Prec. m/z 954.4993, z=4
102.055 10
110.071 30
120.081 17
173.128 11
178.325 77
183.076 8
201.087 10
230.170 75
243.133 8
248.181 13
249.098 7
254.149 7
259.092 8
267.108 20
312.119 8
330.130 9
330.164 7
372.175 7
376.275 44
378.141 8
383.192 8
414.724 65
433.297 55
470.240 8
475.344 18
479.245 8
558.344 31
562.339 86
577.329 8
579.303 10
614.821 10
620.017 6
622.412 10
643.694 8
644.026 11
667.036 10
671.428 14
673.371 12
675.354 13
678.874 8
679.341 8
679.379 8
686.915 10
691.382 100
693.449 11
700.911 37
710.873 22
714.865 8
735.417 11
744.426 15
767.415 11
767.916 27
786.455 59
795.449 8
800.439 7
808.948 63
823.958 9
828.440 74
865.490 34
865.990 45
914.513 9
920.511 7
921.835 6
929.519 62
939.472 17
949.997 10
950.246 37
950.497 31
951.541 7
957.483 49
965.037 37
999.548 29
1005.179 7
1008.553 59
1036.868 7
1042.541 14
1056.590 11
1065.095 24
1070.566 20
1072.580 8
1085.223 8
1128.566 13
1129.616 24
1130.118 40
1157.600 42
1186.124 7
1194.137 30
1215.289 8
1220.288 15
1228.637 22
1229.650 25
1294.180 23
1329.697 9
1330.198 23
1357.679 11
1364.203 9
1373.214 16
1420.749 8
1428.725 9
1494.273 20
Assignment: (+229.16)-K(+72.02)QIDQEK(+229.16)SELQASLEEAEASLEHEEGK(+229.16)
Estimated probability: 75%
Competing matches: none
Observed mass: 3813.968 Da
Identified fragments: y1+ = 376.275 | y2+ = 433.297 | y3+ = 562.339 | y4+ = 691.382 | y5+ = 828.440 | y5++ = 414.724 | y6+ = 957.483 | y6++ = 479.245 | y7+ = 1070.566 | y8+ = 1157.600 | y8++ = 579.303 | y9+ = 1228.637 | y9++ = 614.821 | y10+ = 1357.679 | y10++ = 679.341 | y11+ = 1428.725 | y11++ = 714.865 | b2+ = 558.344 | b3+ = 671.428 | b4+ = 786.455 | b5+ = 914.513 | b7++ = 700.911 | b8++ = 744.426 | b9++ = 808.948 | b10++ = 865.490 | b10+++ = 577.329 | b11++ = 929.519 | b11+++ = 620.017 | b12++ = 965.037 | b12+++ = 643.694 | b13++ = 1008.553 | b14++ = 1065.095 | b15++ = 1129.616 | b16++ = 1194.137 | b17++ = 1229.650 | b18++ = 1294.180 | b19++ = 1329.697 | b20++ = 1373.214 | b22++ = 1494.273 | b24+++ = 1085.223 | y4-H2O+ = 673.371 | y6-H2O+ = 939.472 | y6-H2O++ = 470.240 | b8-H2O++ = 735.417 | b9-NH3++ = 800.439 | b11-H2O++ = 920.511 | b13-H2O++ = 999.548 | b14-NH3++ = 1056.590 | b20-H2O++ = 1364.203 | b21-H2O++ = 1420.749 | precursor-H2O++++ = 949.997 | precursor-NH3++++ = 950.246 | internal EA-H2O = 183.076 | internal EA = 201.087 | internal EL = 243.133 | internal EH-H2O = 249.098 | internal EE = 259.092 | internal EH = 267.108 | internal EEA-H2O = 312.119 | internal EEA = 330.130 | internal SEL = 330.164 | internal LEE = 372.175 | immonium E = 102.055 | immonium H = 110.071 | cleaved tag = 230.170 | b12+++ isotope = 644.026 | b10++ isotope = 865.990 | precursor-NH3++++ isotope = 950.497 | b15++ isotope = 1130.118 | b19++ isotope = 1330.198

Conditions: The sample derives from Mus musculus. Enzyme used for proteolysis: trypsin. The measurements were made on Orbitrap Fusion Lumos.